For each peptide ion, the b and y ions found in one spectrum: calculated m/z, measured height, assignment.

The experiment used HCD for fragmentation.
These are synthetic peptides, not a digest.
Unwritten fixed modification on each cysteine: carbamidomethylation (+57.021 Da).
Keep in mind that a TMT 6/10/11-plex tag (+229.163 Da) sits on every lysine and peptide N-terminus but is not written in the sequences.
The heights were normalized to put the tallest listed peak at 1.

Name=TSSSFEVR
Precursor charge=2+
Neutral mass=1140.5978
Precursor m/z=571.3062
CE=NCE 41
     Mass  Relative annotation
  175.119     1.000        y1
  274.187     0.530        y2
  331.218     0.160        b1
  403.230     0.030        y3
  418.250     0.070        b2
  505.282     0.110        b3
  550.298     0.030        y4
  592.314     0.450        b4
  637.330     0.060        y5
  724.362     0.060        y6
  739.382     0.320        b5
  811.394     0.150        y7
  868.425     0.490        b6
$$$$

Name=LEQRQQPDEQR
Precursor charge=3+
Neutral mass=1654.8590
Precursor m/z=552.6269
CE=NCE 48
     Mass  Relative annotation
  175.119     1.000        y1
  303.178     0.480        y2
  322.654     0.040    y5(2+)
  343.254     0.270        b1
  378.732     0.120    b4(2+)
  432.220     0.340        y3
  442.761     0.060    b5(2+)
  472.297     0.330        b2
  506.790     0.090    b6(2+)
  547.247     0.070        y4
  592.792     0.060    y9(2+)
  600.355     0.160        b3
  612.830     0.210    b8(2+)
  644.300     0.280        y5
  756.457     0.060        b4
  900.417     0.060        y7
$$$$

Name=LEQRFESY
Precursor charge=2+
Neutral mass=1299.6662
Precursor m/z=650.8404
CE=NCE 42
     Mass  Relative annotation
  182.081     0.402        y1
  269.113     0.228        y2
  343.254     0.630        b1
  378.732     0.272    b4(2+)
  452.266     0.033    b5(2+)
  472.297     1.000        b2
  516.787     0.152    b6(2+)
  560.303     0.065    b7(2+)
  600.355     0.457        b3
  701.325     0.109        y5
  829.384     0.467        y6
  958.427     0.174        y7
$$$$

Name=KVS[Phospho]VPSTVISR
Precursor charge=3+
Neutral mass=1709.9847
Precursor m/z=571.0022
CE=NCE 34
     Mass  Relative annotation
  175.119     0.440        y1
  262.151     0.060        y2
  294.218     0.480    b1(2+)
  343.752     0.450    b2(2+)
  375.235     0.070        y3
  380.222     0.140    y7(2+)
  427.251     0.070    b3(2+)
  474.303     0.070        y4
  476.785     0.210    b4(2+)
  575.351     0.130        y5
  587.428     0.050        b1
  662.383     0.120        y6
  668.886     0.030    b8(2+)
  686.497     0.020        b2
  725.428     0.040    b9(2+)
  759.436     1.000        y7
  768.944     0.030   b10(2+)
  858.504     0.220        y8
$$$$

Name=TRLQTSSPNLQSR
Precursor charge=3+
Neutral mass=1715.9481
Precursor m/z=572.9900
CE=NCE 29
     Mass  Relative annotation
  175.119     0.340        y1
  244.163     0.170    b2(2+)
  262.151     0.100        y2
  300.705     0.040    b3(2+)
  331.218     0.020        b1
  357.698     0.280    y6(2+)
  364.734     0.070    b4(2+)
  390.210     0.110        y3
  401.214     0.030    y7(2+)
  415.258     0.060    b5(2+)
  458.774     0.120    b6(2+)
  502.290     0.490    b7(2+)
  503.294     0.150        y4
  550.817     0.030    b8(2+)
  600.403     0.080        b3
  607.838     1.000    b9(2+)
  617.337     0.180        y5
  664.380     0.260   b10(2+)
  693.876     0.020   y12(2+)
  714.389     0.610        y6
  728.409     0.160   b11(2+)
  771.925     0.110   b12(2+)
  801.421     0.210        y7
  888.453     0.200        y8
  916.541     0.020        b6
  989.501     0.130        y9
 1003.573     0.050        b7
 1117.560     0.040       y10
 1214.669     0.040        b9
 1230.644     0.040       y11
 1327.753     0.010       b10
$$$$

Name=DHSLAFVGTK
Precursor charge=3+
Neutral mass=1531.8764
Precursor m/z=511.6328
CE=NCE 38
     Mass  Relative annotation
  241.632     0.130    b2(2+)
  285.148     0.460    b3(2+)
  341.690     0.490    b4(2+)
  345.197     0.080        b1
  376.276     0.240        y1
  377.208     0.670    b5(2+)
  450.742     0.040    b6(2+)
  477.323     0.210        y2
  482.256     0.170        b2
  534.345     1.000        y3
  569.288     0.360        b3
  579.311     0.060    b9(2+)
  633.413     0.280        y4
  682.372     0.130        b4
  753.409     0.300        b5
  780.482     0.100        y5
  851.519     0.050        y6
  900.478     0.060        b6
$$$$

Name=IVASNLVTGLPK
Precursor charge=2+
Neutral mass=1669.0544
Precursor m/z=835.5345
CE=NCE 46
     Mass  Relative annotation
  343.254     0.960        b1
  376.276     0.270        y1
  442.323     0.590        b2
  473.328     1.000        y2
  513.360     0.370        b3
  586.413     0.050        y3
  600.392     0.260        b4
  643.434     0.060        y4
  714.435     0.610        b5
  744.482     0.070        y5
  827.519     0.250        b6
  926.587     0.080        b7
 1027.635     0.010        b8
 1084.656     0.020        b9
$$$$